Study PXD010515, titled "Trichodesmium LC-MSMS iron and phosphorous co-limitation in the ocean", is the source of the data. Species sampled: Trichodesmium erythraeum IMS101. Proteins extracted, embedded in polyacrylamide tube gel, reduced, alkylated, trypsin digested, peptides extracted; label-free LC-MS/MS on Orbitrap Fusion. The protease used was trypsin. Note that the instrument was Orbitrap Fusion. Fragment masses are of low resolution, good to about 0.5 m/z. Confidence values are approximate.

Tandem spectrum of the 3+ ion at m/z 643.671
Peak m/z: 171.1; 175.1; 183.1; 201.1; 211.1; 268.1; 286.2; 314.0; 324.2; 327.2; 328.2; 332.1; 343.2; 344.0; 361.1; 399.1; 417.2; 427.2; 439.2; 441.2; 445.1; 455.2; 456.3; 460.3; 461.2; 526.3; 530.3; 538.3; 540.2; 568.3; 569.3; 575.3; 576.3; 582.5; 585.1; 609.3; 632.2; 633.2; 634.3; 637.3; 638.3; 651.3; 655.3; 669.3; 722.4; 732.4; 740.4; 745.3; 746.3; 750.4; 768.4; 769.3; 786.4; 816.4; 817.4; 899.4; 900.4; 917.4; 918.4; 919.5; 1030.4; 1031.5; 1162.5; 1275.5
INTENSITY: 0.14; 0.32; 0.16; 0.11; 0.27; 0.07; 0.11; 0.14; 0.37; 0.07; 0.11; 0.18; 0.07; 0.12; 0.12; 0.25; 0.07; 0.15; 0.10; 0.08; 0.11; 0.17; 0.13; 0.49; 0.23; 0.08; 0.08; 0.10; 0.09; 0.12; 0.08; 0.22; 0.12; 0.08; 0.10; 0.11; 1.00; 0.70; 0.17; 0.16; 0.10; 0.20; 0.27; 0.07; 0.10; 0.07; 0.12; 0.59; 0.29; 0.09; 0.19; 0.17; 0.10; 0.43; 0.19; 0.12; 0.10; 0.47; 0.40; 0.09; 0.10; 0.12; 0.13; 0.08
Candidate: ESDIPIIMLTALGDVADR (99%)
Mods: none; Monoisotopic mass: 1927.9925 Da; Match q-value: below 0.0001; Organism: Trichodesmium erythraeum; Measured neutral mass: 1927.991 Da; Order not shown by the fragments: E1-D3, P5-I6, A16-D17
Annotation:
m/z 175.1: y1
m/z 314.0: b3-H2O
m/z 332.1: b3
m/z 343.2: y3-H2O
m/z 361.1: y3
m/z 417.2: a4
m/z 427.2: b4-H2O
m/z 445.1: b4
m/z 460.3: y4
m/z 575.3: y5
m/z 632.2: y6
m/z 637.3: b6-H2O
m/z 655.3: b6
m/z 740.4: a7
m/z 745.3: y7
m/z 746.3: y7 13C
m/z 750.4: b7-H2O
m/z 768.4: b7
m/z 816.4: y8
m/z 817.4: y8 13C
m/z 899.4: b8
m/z 917.4: y9
m/z 1030.4: y10